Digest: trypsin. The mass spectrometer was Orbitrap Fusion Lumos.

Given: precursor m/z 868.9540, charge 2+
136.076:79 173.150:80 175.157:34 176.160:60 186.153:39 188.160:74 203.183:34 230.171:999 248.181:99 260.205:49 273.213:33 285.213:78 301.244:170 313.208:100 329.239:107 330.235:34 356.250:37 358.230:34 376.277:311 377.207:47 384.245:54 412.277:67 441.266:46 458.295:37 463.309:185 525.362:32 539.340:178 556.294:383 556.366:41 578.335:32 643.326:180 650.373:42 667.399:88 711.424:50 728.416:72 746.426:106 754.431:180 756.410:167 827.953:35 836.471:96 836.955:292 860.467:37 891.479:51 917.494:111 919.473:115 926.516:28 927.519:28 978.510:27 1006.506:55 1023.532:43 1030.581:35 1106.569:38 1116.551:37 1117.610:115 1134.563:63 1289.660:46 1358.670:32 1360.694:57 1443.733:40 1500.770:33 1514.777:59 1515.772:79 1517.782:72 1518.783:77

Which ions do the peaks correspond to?
376.28 y1, 539.34 y2, 667.40 y3, 754.43 y4, 917.49 y5, 1030.58 y6, 1117.61 y7, 1289.66 y9, 1360.69 y10, 377.21 b1, 650.37 y3-NH3, 384.25 b2-CH4SO, 441.27 b3-CH4SO, 556.29 b4-CH4SO, 643.33 b5-CH4SO, 756.41 b6-CH4SO, 919.47 b7-CH4SO, 1006.51 b8-CH4SO, 1134.56 b9-CH4SO, 836.96 parent-CH4SO++, 136.08 immonium Y, 230.17 cleaved tag

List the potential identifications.
* (tmt)-M(ox)AGDSLYSQYK(tmt) | 99%

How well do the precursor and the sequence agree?
m/z (calc) = 868.9501; error = +4.5 ppm.